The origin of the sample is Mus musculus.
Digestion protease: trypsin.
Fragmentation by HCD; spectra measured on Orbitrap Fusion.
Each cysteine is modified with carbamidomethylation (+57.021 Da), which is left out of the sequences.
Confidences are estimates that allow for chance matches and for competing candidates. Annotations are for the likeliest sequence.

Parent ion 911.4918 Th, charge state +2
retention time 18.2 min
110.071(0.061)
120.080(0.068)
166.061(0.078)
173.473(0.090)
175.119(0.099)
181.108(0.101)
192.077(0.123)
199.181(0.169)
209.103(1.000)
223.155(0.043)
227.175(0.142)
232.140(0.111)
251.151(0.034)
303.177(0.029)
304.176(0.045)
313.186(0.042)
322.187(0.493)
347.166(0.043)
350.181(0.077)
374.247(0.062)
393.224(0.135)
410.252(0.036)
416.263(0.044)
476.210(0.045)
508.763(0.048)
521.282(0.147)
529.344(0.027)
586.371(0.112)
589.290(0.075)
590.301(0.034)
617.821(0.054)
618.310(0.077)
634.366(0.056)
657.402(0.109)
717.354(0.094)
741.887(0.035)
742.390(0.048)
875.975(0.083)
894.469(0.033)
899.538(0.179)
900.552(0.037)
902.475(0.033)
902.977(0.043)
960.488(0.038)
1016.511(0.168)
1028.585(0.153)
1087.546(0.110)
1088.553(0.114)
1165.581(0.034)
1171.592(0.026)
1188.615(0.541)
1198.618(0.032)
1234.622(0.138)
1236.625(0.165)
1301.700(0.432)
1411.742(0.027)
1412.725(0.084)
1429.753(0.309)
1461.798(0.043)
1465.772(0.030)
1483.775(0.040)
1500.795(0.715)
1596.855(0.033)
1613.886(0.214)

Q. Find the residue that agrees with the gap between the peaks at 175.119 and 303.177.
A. Taking the difference yields 128.058, in agreement with glutamine (Q), residue mass 128.059.

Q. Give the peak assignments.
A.
175.119  y1 +R
303.177  y2 +Q
416.263  y3 +L
529.344  y4 +L
586.371  y5 +G
657.402  y6 +A
899.538  y7 +K[+114.0429]
1028.585  y8 +E
1188.615  y9 +C
1301.700  y10 +L
1429.753  y11 +Q
1500.795  y12 +A
1613.886  y13 +I
875.975  y14²⁺ +H
209.103  b2 +AH
322.187  b3 +I
393.224  b4 +A
521.282  b5 +Q
634.366  b6 +L
1165.581  b9 +CEK[+114.0429]
1236.625  b10 +A
1171.592  y9-NH3
1411.742  y11-H2O
1412.725  y11-NH3
1483.775  y12-NH3
741.887  y12-H2O²⁺
742.390  y12-NH3²⁺
1596.855  y13-NH3
304.176  b3-H2O
181.108  a2
902.475  p-H2O²⁺
902.977  p-NH3²⁺
199.181  internal LL-CO
223.155  internal HI-CO
227.175  internal LL
251.151  internal HI
313.186  internal IAQ
110.071  immonium H

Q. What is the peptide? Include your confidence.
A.
#1 AHIAQLCEK[+114.0429]AGLLQR (99%)

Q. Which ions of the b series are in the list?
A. b2, b3, b4, b5, b6, b9 and b10.

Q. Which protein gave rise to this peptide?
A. Clathrin heavy chain 1 (Cltc, Q68FD5), residues 611 to 625 (other genes whose proteins hold it: 1).